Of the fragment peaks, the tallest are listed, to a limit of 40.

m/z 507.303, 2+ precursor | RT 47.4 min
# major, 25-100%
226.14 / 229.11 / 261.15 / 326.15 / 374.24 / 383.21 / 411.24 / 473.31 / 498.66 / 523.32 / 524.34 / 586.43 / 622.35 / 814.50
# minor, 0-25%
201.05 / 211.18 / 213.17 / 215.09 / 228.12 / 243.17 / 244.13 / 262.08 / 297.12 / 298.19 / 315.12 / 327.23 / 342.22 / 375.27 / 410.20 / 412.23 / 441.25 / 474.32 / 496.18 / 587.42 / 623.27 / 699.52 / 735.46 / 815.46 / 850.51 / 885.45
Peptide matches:
1) QADLLVINK, probability 99%
Formula: C45H80N12O14 | Intensity explained: 72% | Cleavages seen: 7 of 8 | Cleavage: one end was not made by the enzyme
Matched peaks: 243.17 = y2-H2O, 244.13 = y2-NH3, 261.15 = y2, 297.12 = b3-H2O, 315.12 = b3, 374.24 = y3, 375.27 = y3 M+1, 410.20 = b4-H2O, 411.24 = b4-NH3, 412.23 = b4-NH3 M+1, 473.31 = y4, 474.32 = y4 M+1, 498.66 = parent-H2O(2+), 523.32 = b5-H2O, 586.43 = y5, 587.42 = y5 M+1, 622.35 = b6-H2O, 623.27 = b6-H2O M+1, 699.52 = y6, 735.46 = b7-H2O, 814.50 = y7, 815.46 = y7 M+1, 850.51 = b8-NH3, 885.45 = y8

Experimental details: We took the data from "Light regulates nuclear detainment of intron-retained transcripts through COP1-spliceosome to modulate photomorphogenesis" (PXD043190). Species: Arabidopsis thaliana. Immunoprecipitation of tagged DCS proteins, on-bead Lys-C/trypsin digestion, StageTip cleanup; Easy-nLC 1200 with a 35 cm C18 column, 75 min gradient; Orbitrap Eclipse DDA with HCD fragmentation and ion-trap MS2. Conditions of this sample: genotype: DCS6 overexpression (YFP tag); treatment: immunoprecipitation bait DCS6 (YFP tag). The proteins had been digested by trypsin. Fragmentation was done with HCD. Fragment masses are of low resolution, good to about 0.5 m/z.